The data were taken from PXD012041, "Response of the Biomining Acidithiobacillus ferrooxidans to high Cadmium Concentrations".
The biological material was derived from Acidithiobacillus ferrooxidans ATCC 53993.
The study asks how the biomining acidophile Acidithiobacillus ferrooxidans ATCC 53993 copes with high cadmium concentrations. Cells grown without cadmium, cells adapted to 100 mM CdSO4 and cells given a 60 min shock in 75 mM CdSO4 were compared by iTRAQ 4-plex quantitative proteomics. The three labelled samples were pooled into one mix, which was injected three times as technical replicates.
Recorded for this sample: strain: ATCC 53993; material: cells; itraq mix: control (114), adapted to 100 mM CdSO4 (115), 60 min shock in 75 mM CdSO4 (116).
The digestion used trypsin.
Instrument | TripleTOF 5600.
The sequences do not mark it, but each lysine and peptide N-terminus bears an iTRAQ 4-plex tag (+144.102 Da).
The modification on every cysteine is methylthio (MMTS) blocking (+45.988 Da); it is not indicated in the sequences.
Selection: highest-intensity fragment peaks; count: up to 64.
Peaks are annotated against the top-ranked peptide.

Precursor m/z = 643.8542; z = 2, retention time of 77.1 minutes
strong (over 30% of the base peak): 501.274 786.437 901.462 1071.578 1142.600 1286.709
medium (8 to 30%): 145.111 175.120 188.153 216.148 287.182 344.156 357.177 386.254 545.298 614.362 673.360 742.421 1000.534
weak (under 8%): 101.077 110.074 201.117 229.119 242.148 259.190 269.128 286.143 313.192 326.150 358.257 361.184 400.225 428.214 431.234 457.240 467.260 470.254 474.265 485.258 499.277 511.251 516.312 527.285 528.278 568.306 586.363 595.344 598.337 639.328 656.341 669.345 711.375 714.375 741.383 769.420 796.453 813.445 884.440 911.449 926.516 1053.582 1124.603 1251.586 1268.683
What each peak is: {"y_1 +R": 175.120, "y_3 +GE": 361.184, "y_4 +L": 474.265, "y_5 +A": 545.298, "y_6 +Q": 673.360, "y_7 +L": 786.437, "y_8 +D": 901.462, "y_9 +V": 1000.534, "y_10 +A": 1071.578, "b_1 +A": 216.148, "b_2 +A": 287.182, "b_3 +V": 386.254, "b_4 +D": 501.274, "b_5 +L": 614.362, "b_6 +Q": 742.421, "b_7 +A": 813.445, "y_3-17": 344.156, "y_4-17": 457.240, "y_5-18": 527.285, "y_5-17": 528.278, "y_6-17": 656.341, "y_7-17": 769.420, "y_8-17": 884.440, "y_10-18": 1053.582, "a_1": 188.153, "a_2": 259.190, "a_3": 358.257, "a_5": 586.363, "precursor": 1286.709, "internal-DL": 229.119, "internal-LQ": 242.148, "internal-DLQ": 357.177, "internal-DLQA": 428.214, "intact tag": 145.111}
Plausible peptides:
* AAVDLQALGER | 0.99
Calculated monoisotopic mass: 1285.7112 Da; Explained intensity: 72%; Cleavages seen: 9 of 10; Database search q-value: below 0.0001; Source protein: Ribonuclease PH (rph, A0A2W1K0A0); Precursor neutral mass: 1285.694 Da; Residues whose order the peaks leave open: G9-E10